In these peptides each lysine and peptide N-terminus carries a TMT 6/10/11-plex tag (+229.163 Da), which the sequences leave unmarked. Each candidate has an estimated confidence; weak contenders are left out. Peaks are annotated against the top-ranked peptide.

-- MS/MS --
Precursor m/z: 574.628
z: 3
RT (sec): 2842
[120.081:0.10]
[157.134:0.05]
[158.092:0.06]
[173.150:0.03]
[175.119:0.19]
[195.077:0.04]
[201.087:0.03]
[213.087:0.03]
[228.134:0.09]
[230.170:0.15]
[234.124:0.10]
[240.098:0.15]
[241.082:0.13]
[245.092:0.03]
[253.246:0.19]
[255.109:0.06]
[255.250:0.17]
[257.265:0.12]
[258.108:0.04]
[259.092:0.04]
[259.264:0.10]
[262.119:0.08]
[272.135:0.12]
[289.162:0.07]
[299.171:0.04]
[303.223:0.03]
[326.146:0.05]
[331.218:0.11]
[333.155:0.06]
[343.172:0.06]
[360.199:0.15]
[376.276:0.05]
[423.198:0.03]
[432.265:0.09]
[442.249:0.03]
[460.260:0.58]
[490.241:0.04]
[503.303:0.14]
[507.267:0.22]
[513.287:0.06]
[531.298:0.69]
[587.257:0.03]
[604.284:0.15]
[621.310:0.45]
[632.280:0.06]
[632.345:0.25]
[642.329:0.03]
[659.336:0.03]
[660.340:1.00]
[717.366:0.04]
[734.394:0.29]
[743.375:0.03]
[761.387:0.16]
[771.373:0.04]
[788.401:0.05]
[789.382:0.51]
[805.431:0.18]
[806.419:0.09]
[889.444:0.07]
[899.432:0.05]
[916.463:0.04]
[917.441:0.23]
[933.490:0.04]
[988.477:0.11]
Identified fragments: 120.081 (imm. F) | 158.092 (y1-NH3) | 175.119 (y1) | 201.087 (int. EA) | 228.134 (int. LN) | 230.170 (cleaved tag) | 234.124 (int. NF-CO) | 240.098 (int. EQ-H2O) | 241.082 (int. EE-H2O) | 258.108 (int. EQ) | 259.092 (int. EE) | 262.119 (int. NF) | 272.135 (y2-NH3) | 289.162 (y2) | 299.171 (int. ALN) | 303.223 (a1) | 331.218 (b1) | 333.155 (int. NFA) | 343.172 (y3-NH3) | 360.199 (y3) | 432.265 (a2) | 442.249 (b2-H2O) | 460.260 (b2) | 490.241 (y4-NH3) | 503.303 (a3) | 507.267 (y4) | 513.287 (b3-H2O) | 531.298 (b3) | 604.284 (y5-NH3) | 621.310 (y5) | 632.345 (a4) | 642.329 (b4-H2O) | 660.340 (b4) | 717.366 (y6-NH3) | 734.394 (y6) | 761.387 (a5) | 771.373 (b5-H2O) | 788.401 (y7-NH3) | 789.382 (b5) | 805.431 (y7) | 889.444 (a6) | 899.432 (b6-H2O) | 916.463 (y8-NH3) | 917.441 (b6) | 933.490 (y8) | 988.477 (b7)
Best candidate: TEAEEQALNFANR
Confidence: near certain, 99%
Next best: none in contention
Modifications: only the fixed ones
Calculated monoisotopic mass: 1720.8583 Da
Share of listed intensity explained: 86%
Species: Pisum sativum
Measured neutral mass: 1720.862 Da

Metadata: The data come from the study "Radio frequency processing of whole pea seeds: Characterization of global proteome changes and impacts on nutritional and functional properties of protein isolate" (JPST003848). Sample from Lathyrus oleraceus subsp. oleraceus. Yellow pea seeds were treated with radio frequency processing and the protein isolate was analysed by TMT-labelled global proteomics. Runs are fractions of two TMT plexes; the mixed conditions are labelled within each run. The sample: material: seed protein isolate. The enzyme used for digestion was trypsin. For these measurements the instrument was Q Exactive.